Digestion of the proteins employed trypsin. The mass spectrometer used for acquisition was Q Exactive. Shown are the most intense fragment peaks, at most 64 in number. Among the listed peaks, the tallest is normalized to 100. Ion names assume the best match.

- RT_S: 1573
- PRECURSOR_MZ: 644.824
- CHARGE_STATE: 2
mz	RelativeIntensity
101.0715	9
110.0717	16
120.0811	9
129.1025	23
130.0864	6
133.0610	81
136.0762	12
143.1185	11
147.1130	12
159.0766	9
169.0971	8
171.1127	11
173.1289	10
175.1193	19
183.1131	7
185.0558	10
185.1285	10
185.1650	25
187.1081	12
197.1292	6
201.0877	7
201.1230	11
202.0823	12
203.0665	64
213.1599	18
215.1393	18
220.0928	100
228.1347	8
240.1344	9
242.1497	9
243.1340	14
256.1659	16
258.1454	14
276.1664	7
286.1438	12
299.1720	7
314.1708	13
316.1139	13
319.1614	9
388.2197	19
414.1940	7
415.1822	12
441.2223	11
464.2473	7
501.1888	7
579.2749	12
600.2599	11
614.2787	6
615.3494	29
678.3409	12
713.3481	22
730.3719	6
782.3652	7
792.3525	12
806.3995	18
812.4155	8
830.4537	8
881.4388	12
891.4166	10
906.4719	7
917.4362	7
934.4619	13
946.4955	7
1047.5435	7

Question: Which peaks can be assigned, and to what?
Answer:
y1 +N: 133.0610
y2 +S: 220.0928
y3 +V: 319.1614
b2 +VI: 213.1599
b7: 713.3481
b8 +V: 812.4155
y2-H2O: 202.0823
y2-NH3: 203.0665
b9-H2O: 881.4388
a2: 185.1650
int(AVS-H2O): 240.1344
int(AVS): 258.1454
int(IGQ): 299.1720
int(DEA): 316.1139
int(DEAV): 415.1822
imm. Q: 101.0715

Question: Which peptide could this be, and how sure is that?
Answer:
#1 VIGQDEAVSAVSN (prob. 0.99)

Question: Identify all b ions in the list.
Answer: b2, b7 and b8.